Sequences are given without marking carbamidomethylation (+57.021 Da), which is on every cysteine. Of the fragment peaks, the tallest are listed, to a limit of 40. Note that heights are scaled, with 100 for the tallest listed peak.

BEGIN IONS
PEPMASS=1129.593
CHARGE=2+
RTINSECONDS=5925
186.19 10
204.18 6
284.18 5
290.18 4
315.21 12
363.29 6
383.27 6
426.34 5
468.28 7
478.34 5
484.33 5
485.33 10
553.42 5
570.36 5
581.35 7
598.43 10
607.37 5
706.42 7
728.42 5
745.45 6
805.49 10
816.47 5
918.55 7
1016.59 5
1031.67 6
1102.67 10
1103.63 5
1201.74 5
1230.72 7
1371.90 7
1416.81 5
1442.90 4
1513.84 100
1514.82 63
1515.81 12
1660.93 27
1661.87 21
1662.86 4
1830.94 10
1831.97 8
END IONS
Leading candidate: NAELGLFPWQALIVVEDTSR
Confidence: 0.99
Mods: none | Share of listed intensity explained: 82% | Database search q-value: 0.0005 | Precursor neutral mass: 2257.171 Da
Peak identities: 186.19 -> b(2)+; 315.21 -> b(3)+; 363.29 -> y(3)+; 468.28 -> b(5)-NH3+; 478.34 -> y(4)+; 485.33 -> b(5)+; 570.36 -> a(6)+; 581.35 -> b(6)-NH3+; 598.43 -> b(6)+; 607.37 -> y(5)+; 706.42 -> y(6)+; 728.42 -> b(7)-NH3+; 745.45 -> b(7)+; 805.49 -> y(7)+; 918.55 -> y(8)+; 1031.67 -> y(9)+; 1102.67 -> y(10)+; 1103.63 -> y(10)+ isotope; 1230.72 -> y(11)+; 1416.81 -> y(12)+; 1513.84 -> y(13)+; 1514.82 -> y(13)+ isotope; 1660.93 -> y(14)+; 1661.87 -> y(14)+ isotope; 1830.94 -> y(16)+; 1831.97 -> y(16)+ isotope

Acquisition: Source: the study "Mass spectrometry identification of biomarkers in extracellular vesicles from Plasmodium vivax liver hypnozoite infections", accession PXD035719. Recorded for this sample: material: plasma extracellular vesicles. Proteins were cut into peptides with trypsin. Fragment spectra were generated by HCD and measured on Orbitrap Fusion Lumos. MS2 resolution: low (0.5 m/z tolerance).